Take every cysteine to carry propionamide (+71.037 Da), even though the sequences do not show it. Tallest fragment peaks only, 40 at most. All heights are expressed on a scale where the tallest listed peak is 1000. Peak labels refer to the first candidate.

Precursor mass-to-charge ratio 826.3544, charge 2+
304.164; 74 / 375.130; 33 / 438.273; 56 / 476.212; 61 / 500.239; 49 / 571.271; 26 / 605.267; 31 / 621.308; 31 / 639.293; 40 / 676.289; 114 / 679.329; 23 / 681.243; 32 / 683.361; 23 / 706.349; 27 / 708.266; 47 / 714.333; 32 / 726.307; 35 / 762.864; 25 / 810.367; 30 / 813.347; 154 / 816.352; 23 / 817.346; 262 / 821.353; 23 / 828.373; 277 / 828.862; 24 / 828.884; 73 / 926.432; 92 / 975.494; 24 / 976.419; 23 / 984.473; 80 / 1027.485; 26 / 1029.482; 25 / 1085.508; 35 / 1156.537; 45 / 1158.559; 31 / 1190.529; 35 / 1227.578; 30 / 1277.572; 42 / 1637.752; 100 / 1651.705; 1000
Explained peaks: 304.164 = y2+, 375.130 = b3+, 476.212 = y4+, 639.293 = y11++, 676.289 = y6+, 708.266 = b6-H2O+, 726.307 = y12++, 813.347 = y7+, 817.346 = prec-H2O++, 821.353 = b7-H2O+, 926.432 = y8+, 976.419 = b8+, 1027.485 = y9+, 1190.529 = y10+, 1277.572 = y11+, 1651.705 = prec+
Peptide call: EACSYTIHAEGDER [very strong]
PTMs: only the fixed ones
Formula: C67H102N20O27S
Theoretical neutral mass: 1650.6944 Da
Explained intensity: 64%
Backbone bonds with an ion: 9 of 13
Protein match: Malonate--CoA ligase ACSF3, mitochondrial (ACSF3, Q4G176)
Position in protein: 397-410
Protein's organism: Homo sapiens
Observed mass: 1650.694 Da

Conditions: Sample species: Homo sapiens. The sample: material: cerebral cortex; clinical group: chronic traumatic encephalopathy; extract: sarkosyl-insoluble fraction. Protease for the digest: trypsin. Spectra from timsTOF Pro.